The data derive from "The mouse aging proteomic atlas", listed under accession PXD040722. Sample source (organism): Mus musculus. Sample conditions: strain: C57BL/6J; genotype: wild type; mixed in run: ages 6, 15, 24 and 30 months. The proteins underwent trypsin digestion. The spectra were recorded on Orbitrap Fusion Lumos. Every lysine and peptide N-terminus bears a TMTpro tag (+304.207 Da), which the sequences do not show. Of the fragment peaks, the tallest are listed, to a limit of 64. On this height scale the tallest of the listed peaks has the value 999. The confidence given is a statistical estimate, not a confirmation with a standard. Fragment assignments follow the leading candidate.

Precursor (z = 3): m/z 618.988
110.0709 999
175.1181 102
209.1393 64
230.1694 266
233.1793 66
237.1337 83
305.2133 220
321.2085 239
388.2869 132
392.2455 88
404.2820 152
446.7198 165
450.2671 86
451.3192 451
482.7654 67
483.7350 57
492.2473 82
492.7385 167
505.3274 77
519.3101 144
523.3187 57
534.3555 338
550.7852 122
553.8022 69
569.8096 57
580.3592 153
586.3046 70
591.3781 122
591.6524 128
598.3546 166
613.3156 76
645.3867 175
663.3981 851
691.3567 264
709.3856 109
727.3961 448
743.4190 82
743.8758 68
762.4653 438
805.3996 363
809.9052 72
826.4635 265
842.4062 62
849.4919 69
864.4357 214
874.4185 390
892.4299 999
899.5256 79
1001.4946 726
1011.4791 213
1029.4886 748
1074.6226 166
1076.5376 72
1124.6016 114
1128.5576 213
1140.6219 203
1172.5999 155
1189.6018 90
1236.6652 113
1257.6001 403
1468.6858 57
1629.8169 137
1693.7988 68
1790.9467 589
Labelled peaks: [(110.0709, "Imm-H"), (209.1393, "internal-HV-28"), (237.1337, "internal-HV"), (305.2133, "intact tag"), (404.2820, "b_1"), (451.3192, "y_1"), (519.3101, "b_2"), (534.3555, "y_2-64"), (598.3546, "y_2"), (613.3156, "prec-17^3"), (663.3981, "y_3-64"), (691.3567, "b_4"), (709.3856, "y_3-18"), (727.3961, "y_3"), (762.4653, "y_4-64"), (805.3996, "b_5"), (826.4635, "y_4"), (864.4357, "a_6"), (874.4185, "b_6-18"), (892.4299, "b_6"), (899.5256, "y_5-64"), (1001.4946, "a_7"), (1011.4791, "b_7-18"), (1029.4886, "b_7"), (1128.5576, "b_8"), (1257.6001, "b_9")]
Best match: VDGDNSHVEM(ox)K
P(correct): 99%
Modifications: oxidation on M10
Calculated monoisotopic mass: 1853.9439 Da
Matched intensity: 67%
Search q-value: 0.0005
From protein: Transferrin receptor protein 1 (Tfrc, Q62351)
Protein positions: 29-39
Specificity: one end was not made by the enzyme
Stretches of unproven order: G3-D4